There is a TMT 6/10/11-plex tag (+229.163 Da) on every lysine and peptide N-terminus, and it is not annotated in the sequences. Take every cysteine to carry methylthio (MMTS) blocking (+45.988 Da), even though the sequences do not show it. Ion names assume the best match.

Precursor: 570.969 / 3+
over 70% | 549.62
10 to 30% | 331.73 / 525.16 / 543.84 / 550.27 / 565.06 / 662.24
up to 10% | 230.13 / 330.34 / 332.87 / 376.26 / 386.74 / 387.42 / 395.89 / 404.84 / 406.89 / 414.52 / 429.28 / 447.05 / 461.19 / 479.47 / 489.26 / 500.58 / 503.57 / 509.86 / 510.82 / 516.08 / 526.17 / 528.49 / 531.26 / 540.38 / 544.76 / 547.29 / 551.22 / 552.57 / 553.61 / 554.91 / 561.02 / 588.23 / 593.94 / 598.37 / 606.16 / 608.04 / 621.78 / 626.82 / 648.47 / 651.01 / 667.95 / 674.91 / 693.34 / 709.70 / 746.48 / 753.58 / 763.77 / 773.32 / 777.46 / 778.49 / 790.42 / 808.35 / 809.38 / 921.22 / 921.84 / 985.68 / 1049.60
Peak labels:
y3(2+)	331.73
y1	376.26
b5(2+)	404.84
b6(2+)	461.19
y2 or b7(2+)	525.16
b3	547.29
precursor-H2O(3+)	565.06
b8(2+)	593.94
y3	662.24
y4-NH3	773.32
b5	808.35
b5 isotope	809.38
b7	1049.60
Possible identities:
  LGM[+15.9949]FNIQHCK 99%
Modified residues: oxidation on M3 | Monoisotopic mass: 1709.8821 Da | Matched intensity: 30% | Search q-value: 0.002 | Taxon: Homo sapiens | Residues the ladder does not order: L1-M3, F4-N5

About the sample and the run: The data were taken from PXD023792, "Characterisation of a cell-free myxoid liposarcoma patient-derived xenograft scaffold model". The sample was prepared from Homo sapiens. The sample: material: decellularised tumour scaffold; clinical group: myxoid liposarcoma. enzyme=trypsin. Fragment spectra were generated by CID and measured on Orbitrap Fusion. The fragment scans are low resolution (about ±0.5 m/z).